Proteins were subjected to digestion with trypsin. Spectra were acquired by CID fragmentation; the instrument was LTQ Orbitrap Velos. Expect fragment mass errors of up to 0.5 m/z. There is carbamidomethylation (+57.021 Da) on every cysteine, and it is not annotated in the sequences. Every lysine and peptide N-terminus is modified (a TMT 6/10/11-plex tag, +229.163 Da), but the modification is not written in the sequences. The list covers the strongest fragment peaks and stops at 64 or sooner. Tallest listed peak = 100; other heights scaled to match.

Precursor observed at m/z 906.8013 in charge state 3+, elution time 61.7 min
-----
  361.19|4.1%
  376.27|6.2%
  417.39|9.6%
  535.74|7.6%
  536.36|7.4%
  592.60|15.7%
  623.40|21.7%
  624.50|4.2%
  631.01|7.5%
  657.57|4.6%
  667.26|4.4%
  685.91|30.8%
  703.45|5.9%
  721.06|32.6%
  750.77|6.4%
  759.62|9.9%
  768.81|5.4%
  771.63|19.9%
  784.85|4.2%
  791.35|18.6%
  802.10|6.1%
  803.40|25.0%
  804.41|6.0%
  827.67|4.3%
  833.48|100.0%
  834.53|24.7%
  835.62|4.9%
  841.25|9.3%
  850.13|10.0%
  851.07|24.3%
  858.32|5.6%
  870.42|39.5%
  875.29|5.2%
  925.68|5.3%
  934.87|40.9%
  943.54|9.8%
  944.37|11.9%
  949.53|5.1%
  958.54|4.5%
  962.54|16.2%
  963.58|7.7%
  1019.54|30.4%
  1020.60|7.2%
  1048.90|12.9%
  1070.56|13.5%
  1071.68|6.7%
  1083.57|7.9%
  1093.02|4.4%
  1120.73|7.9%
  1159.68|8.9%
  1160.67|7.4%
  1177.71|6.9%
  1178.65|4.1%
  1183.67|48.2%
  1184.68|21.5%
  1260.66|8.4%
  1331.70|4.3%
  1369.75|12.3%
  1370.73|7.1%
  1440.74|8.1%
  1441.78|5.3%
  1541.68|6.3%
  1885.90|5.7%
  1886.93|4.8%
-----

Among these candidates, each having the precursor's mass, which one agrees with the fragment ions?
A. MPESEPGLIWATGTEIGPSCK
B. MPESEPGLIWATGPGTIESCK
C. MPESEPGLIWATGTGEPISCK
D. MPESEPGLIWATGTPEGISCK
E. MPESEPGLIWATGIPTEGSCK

Answer: C (MPESEPGLIWATGTGEPISCK).

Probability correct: 99%
Fragment ions:
833.48  y5
1183.67  b9
934.87  b16-H2O++
870.42  b15-H2O++
721.06  b11++
1019.54  y7
803.40  b5
834.53  y5 isotope
623.40  y3
1184.68  b9 isotope
771.63  b12++
791.35  b13-H2O++ or b13-NH3++
962.54  y6
592.60  b9++
1070.56  b8
1048.90  b18++
1369.75  b10
759.62  y12-H2O++
943.54  b16++
417.39  y5++
1159.68  y9-H2O
1260.66  y10-H2O
1440.74  b11
1120.73  y8
963.58  y6 isotope
631.01  y10-H2O++
536.36  y2
1020.60  y7 isotope
1370.73  b10 isotope
1177.71  y9
1071.68  b8 isotope
1541.68  b12
376.27  y1
804.41  b5 isotope
1885.90  b16
1441.78  b11 isotope
949.53  y16-H2O++
1886.93  b16 isotope
958.54  y16++
1331.70  y11-H2O
624.50  y3 isotope
1178.65  y9 isotope
361.19  b1